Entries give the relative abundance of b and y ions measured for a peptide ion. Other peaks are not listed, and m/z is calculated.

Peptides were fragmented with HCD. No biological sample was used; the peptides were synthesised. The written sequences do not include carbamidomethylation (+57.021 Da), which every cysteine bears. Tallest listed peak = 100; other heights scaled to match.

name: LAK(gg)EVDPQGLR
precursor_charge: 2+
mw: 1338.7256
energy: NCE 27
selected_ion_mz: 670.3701
m_z: [570.336, 578.309, 913.474, 784.431, 427.266, 685.363, 613.828, 770.404, 556.309, 655.377, 1155.612, 175.119, 345.224, 185.128, 1165.621, 995.516, 1226.649]
I: [100, 94, 69, 49, 43, 40, 31, 27, 18, 16, 11, 10, 8, 5, 4, 3, 2]
ann: ["y5", "y9²⁺", "y8", "y7", "b3", "y6", "y10²⁺", "b6", "b4", "b5", "y9", "y1", "y3", "b2", "b10", "b8", "y10"]

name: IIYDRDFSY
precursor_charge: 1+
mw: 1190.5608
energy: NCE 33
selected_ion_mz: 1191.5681
m_z: [687.310, 776.394, 661.367, 1010.494, 227.175, 802.337, 965.400, 923.462, 390.239]
I: [100, 38, 24, 19, 15, 11, 9, 7, 5]
ann: ["y5", "b6", "b5", "b8", "b2", "y6", "y7", "b7", "b3"]

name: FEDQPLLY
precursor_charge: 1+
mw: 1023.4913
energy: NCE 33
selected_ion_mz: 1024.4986
m_z: [277.118, 505.302, 295.165, 392.145, 520.204, 617.257, 730.341, 843.425, 408.249, 182.081]
I: [100, 98, 67, 60, 52, 33, 22, 10, 7, 6]
ann: ["b2", "y4", "y2", "b3", "b4", "b5", "b6", "b7", "y3", "y1"]

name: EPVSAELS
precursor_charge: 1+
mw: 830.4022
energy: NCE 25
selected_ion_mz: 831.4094
m_z: [613.283, 726.367, 484.240, 506.246, 413.203, 326.171, 702.367, 219.134, 348.177, 227.103, 419.214, 106.050, 605.314]
I: [100, 90, 42, 17, 14, 12, 6, 5, 5, 4, 4, 3, 3]
ann: ["b6", "b7", "b5", "y5", "b4", "b3", "y7", "y2", "y3", "b2", "y4", "y1", "y6"]

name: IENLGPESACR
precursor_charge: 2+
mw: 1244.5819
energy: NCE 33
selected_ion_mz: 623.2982
m_z: [776.336, 719.314, 357.177, 243.134, 1003.463, 889.420, 493.219, 360.161, 1132.505, 175.119, 406.187, 622.261, 335.150, 388.671, 445.213, 470.261]
I: [100, 49, 37, 29, 29, 19, 14, 7, 7, 4, 3, 3, 2, 2, 2, 2]
ann: ["y7", "y6", "b3", "b2", "y9", "y8", "y4", "y6²⁺", "y10", "y1", "y3", "y5", "y2", "y7²⁺", "y8²⁺", "b4"]

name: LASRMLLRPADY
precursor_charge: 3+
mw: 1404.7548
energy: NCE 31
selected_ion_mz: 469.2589
m_z: [646.843, 612.848, 611.324, 182.081, 185.128, 555.334, 471.289, 559.302, 672.386, 734.383, 297.108, 465.198, 621.299, 428.262, 847.467]
I: [100, 57, 50, 29, 6, 6, 5, 5, 4, 4, 3, 3, 3, 2, 1]
ann: ["y11²⁺", "b11²⁺", "y10²⁺", "y1", "b2", "b10²⁺", "b8²⁺", "b5", "b6", "y6", "y2", "y4", "y5", "b4", "y7"]

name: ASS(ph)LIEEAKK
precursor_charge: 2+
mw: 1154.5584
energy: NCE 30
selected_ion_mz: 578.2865
m_z: [604.330, 717.414, 830.498, 147.113, 475.287, 159.076, 346.245, 499.252, 275.208, 326.075, 359.211, 415.753, 997.497]
I: [100, 99, 58, 46, 23, 21, 19, 15, 13, 11, 11, 9, 9]
ann: ["y5", "y6", "y7", "y1", "y4", "b2", "y3", "y8²⁺", "y2", "b3", "y6²⁺", "y7²⁺", "y8"]

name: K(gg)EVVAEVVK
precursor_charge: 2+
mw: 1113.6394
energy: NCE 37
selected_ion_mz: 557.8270
m_z: [147.113, 246.181, 743.466, 545.329, 644.398, 345.250, 471.256, 372.188, 872.509, 770.404, 474.292, 570.325, 641.362, 869.473, 372.237, 385.706, 435.240, 968.541]
I: [100, 78, 65, 43, 42, 40, 34, 33, 30, 27, 19, 13, 12, 12, 2, 1, 1, 1]
ann: ["y1", "y2", "y7", "y5", "y6", "y3", "b3", "b2", "y8", "b6", "y4", "b4", "b5", "b7", "y7²⁺", "b6²⁺", "b7²⁺", "b8"]

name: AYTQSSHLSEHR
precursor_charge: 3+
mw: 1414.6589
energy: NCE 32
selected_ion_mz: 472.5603
m_z: [591.286, 528.253, 641.337, 476.733, 312.178, 952.460, 175.119, 235.108, 389.701, 778.395, 865.427, 540.763, 672.818, 433.217, 441.220, 321.172, 336.155, 552.751, 1080.518, 264.630]
I: [100, 58, 41, 40, 38, 35, 32, 24, 18, 17, 16, 15, 13, 10, 8, 3, 3, 2, 2, 1]
ann: ["y10²⁺", "y4", "y5", "y8²⁺", "y2", "y8", "y1", "b2", "y6²⁺", "y6", "y7", "y9²⁺", "y11²⁺", "y7²⁺", "y3", "y5²⁺", "b3", "b10²⁺", "y9", "y4²⁺"]